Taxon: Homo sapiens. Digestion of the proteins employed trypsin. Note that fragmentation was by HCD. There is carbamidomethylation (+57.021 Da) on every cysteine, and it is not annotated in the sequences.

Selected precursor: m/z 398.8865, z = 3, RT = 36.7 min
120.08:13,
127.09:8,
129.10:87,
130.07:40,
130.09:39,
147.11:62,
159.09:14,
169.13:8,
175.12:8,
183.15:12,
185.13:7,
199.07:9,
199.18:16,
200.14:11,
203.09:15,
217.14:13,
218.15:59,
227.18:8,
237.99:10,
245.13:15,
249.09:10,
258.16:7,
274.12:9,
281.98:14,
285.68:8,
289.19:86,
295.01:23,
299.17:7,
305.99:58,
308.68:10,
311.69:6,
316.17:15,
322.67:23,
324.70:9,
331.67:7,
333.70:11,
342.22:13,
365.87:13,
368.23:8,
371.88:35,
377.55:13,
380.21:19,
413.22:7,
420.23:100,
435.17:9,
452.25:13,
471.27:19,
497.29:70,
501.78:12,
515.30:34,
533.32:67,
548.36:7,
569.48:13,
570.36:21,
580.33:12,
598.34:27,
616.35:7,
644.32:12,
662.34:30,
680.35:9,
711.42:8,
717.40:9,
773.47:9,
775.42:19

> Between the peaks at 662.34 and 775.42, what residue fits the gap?
The observed gap, 113.08, agrees with the residue mass of leucine or isoleucine (L/I), 113.08.

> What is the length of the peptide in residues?
A total of 10 residues.

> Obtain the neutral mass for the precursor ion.
1193.638 Da, the result of (m/z minus 1.00728) times 3.

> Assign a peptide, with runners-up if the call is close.
KVWTM(+15.99)LMAAK (0.99)

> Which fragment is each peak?
y1-H2O at 129.10, y1-NH3 at 130.09, y1 at 147.11, imm. W at 159.09, y2-H2O at 200.14, int MA at 203.09, int LM-CO at 217.14, y2 at 218.15, int LM at 245.13, int TM(+15.99) at 249.09, int MAA at 274.12, y3 at 289.19, int LMA at 316.17, b5-H2O++ at 322.67, b5++ at 331.67, prec-CH4SO+++ at 377.55, y4 at 420.23, int WTM(+15.99) at 435.17, b4-H2O at 497.29, b4 at 515.30, y5 at 533.32, b5-CH4SO at 598.34, y6-CH4SO at 616.35, b5-H2O at 644.32, b5 at 662.34, y6 at 680.35, b6-CH4SO at 711.42, y7-CH4SO at 717.40, b6 at 775.42

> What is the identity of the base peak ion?
The identity of the m/z 420.23 peak is y4: the last 4 residues (MAAK), charge 1+.

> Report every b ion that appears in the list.
b4, b5 and b6.

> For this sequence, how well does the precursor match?
Expected m/z 398.8840; deviation +6.3 ppm.

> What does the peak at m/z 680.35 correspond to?
m/z 680.35 = y6; the last 6 residues (MLMAAK), charge 1+.